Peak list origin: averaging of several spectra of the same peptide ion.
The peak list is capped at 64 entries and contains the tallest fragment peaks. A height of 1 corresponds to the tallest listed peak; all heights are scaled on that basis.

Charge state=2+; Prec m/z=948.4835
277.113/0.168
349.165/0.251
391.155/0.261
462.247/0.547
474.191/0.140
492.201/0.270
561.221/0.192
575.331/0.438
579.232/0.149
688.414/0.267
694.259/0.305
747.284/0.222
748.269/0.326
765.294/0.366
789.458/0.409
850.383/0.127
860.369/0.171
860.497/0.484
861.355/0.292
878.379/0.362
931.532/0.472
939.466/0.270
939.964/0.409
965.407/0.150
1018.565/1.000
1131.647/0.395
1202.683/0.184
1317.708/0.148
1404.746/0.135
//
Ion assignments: 349.17 -> y3 +DSK | 462.25 -> y4 +I | 575.33 -> y5 +I | 688.41 -> y6 +L | 789.46 -> y7 +T | 860.50 -> y8 +A | 931.53 -> y9 +A | 1018.57 -> y10 +S | 1131.65 -> y11 +L | 1202.68 -> y12 +A | 1317.71 -> y13 +D | 1404.75 -> y14 +S | 277.11 -> b2 +FE | 391.16 -> b3 +N | 492.20 -> b4 +T | 579.23 -> b5 +S | 694.26 -> b6 +D | 765.29 -> b7 +A | 878.38 -> b8 +L | 965.41 -> b9 +S | 474.19 -> b4-18 | 561.22 -> b5-18 | 747.28 -> b7-18 | 748.27 -> b7-17 | 860.37 -> b8-18 | 861.36 -> b8-17 | 850.38 -> a8 | 939.47 -> parent-18^2 | 939.96 -> parent-17^2
Peptide: FENTSDALSAATLIIDSK [99%]
Mods: none; Molecular formula: C82H134N20O31; Matched intensity: 100%; Cleavages seen: 14 of 17; Residues whose order the peaks leave open: F1-E2, D16-K18

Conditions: Source species: Zea mays. MS/MS fragmentation: CID.